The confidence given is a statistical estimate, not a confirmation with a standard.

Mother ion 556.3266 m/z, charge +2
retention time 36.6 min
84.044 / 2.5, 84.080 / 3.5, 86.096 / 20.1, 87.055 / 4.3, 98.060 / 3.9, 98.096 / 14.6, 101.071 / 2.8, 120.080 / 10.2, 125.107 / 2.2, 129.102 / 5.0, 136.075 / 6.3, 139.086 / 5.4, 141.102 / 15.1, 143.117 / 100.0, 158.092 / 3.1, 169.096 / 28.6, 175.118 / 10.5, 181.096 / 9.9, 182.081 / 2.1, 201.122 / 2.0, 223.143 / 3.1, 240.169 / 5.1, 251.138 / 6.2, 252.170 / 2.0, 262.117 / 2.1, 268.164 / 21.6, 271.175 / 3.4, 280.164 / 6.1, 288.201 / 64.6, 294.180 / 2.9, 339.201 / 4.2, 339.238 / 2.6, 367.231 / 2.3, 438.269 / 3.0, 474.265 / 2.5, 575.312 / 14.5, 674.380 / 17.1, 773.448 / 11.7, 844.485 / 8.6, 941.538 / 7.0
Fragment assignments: immonium L/I at 86.10; internal PA-CO at 141.10; a1 at 143.12; y1-NH3 at 158.09; internal PA at 169.10; y1 at 175.12; internal VT at 201.12; a2 at 240.17; b2 at 268.16; y2-NH3 at 271.18; y2 at 288.20; b3 at 339.20; internal PAVV at 367.23; b4 at 438.27; y4 at 474.27; y5 at 575.31; y6 at 674.38; y7 at 773.45; y8 at 844.49; y9 at 941.54
Proposed peptide: [Carbamidomethyl]-LPAVVTADLR - probable, 85%
Modified residues: carbamidomethylation on the N-terminus
Chemical formula: C49H86N14O15
Mass error: -1.0 ppm
Backbone bonds with an ion: 8 of 9
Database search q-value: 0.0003
Neutral mass: 1110.639 Da

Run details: Protein digestion was performed with trypsin. Fragmentation type: HCD.